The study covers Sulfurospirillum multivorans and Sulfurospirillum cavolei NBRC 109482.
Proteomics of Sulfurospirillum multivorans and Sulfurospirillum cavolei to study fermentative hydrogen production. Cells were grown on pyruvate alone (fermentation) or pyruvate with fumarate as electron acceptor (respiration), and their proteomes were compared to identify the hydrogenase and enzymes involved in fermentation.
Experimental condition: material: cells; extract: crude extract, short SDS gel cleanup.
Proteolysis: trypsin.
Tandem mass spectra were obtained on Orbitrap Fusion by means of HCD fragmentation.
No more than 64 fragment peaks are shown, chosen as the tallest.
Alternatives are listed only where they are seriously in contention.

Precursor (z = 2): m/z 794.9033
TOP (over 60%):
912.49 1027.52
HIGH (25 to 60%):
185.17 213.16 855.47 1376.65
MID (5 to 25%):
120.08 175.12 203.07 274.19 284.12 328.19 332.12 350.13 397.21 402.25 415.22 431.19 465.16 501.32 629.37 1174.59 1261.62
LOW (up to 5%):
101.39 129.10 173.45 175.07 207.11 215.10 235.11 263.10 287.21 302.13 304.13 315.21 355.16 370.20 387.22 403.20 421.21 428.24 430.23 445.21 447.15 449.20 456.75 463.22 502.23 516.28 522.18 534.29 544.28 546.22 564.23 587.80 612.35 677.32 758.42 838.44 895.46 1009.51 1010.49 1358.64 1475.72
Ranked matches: {"IVDSFDGPEQVQVR": "99%"}
PTMs: none; Elemental formula: C69H109N19O24; Theoretical neutral mass: 1587.7893 Da; Bonds covered: 13 of 13; From protein: Twitching motility protein PilT (pilT, A0AA86E1R3); Location: 244-257; Species: Sulfurospirillum multivorans
Identified fragments:
Imm-F	120.08
DS-CO internal	175.07
y1	175.12
a2	185.17
DS internal	203.07
SF-CO internal	207.11
b2	213.16
VD internal	215.10
SF internal	235.11
FD internal	263.10
y2	274.19
GPE internal	284.12
VDS internal	302.13
b3	328.19
DSF-H2O internal	332.12
DSF internal	350.13
PEQ internal	355.16
a4	387.22
b4-H2O	397.21
y3	402.25
b4	415.22
y7^2	428.24
VDSF internal	449.20
y8^2	456.75
DSFD internal	465.16
y4	501.32
b5-H2O	544.28
y10^2	587.80
y5-NH3	612.35
y5	629.37
b6	677.32
y6	758.42
y7-NH3	838.44
y7	855.47
y8-NH3	895.46
y8	912.49
y9-H2O	1009.51
y9-NH3	1010.49
y9	1027.52
y10	1174.59
y11	1261.62
y12-H2O	1358.64
y12	1376.65
y13	1475.72